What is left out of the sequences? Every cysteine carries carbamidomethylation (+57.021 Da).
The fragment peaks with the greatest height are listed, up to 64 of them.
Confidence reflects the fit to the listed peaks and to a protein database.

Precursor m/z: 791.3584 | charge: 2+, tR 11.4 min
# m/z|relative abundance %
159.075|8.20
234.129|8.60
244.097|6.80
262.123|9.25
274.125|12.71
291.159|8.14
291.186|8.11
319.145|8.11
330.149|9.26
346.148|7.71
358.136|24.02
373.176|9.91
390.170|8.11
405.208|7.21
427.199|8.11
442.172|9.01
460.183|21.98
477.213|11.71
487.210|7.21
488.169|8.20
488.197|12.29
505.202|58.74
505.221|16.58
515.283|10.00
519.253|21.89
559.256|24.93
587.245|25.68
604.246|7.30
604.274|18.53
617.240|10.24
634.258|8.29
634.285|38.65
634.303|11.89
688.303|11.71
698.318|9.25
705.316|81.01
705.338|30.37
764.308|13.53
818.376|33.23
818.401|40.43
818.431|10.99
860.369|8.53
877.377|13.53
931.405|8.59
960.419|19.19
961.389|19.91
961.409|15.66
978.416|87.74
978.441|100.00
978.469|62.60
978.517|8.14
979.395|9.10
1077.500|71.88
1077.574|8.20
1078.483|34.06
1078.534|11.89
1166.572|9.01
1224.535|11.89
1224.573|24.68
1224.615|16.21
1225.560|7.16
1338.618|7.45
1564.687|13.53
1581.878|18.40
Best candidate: DAGNFVCIADNNSGK, probability 99%
Modified residues: only the fixed ones
Molecular formula: C64H100N20O25S
Calculated mass: 1580.6889 Da
Mass error: +8.4 ppm
Matched intensity: 54%
Bonds covered: 10 of 14
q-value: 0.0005
Taxon: Strongyloides stercoralis
Measured neutral mass: 1580.702 Da
Explained peaks: a(2)+ (159.075), b(3)+ (244.097), CI internal (274.125), b(4)+ (358.136), y(4)+ (405.208), CIAD internal (460.183), a(5)+ (477.213), b(5)-NH3+ (488.169), b(5)+ (505.202), y(5)+ (519.253), b(6)-NH3+ (587.245), b(6)+ (604.274), y(6)+ (634.285), y(7)-NH3+ (688.303), y(13)++ (698.318), y(7)+ (705.316), b(7)+ (764.308), y(8)+ (818.401), b(8)-NH3+ (860.369), b(8)+ (877.377), b(9)-NH3+ (931.405), y(9)-H2O+ (960.419), y(9)-NH3+ (961.409), y(9)+ (978.441), y(10)+ (1077.500), y(11)+ (1224.573), y(12)+ (1338.618)

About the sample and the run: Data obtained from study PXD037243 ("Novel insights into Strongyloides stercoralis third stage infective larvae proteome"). The sample comes from Strongyloides stercoralis. Experimental condition: material: infective third-stage larvae (iL3); time: 3 days agar plate culture; extract: RapiGest SF in TEAB lysate, tryptic digest. Cleavage enzyme: trypsin. Mass spectrometer: TripleTOF 5600.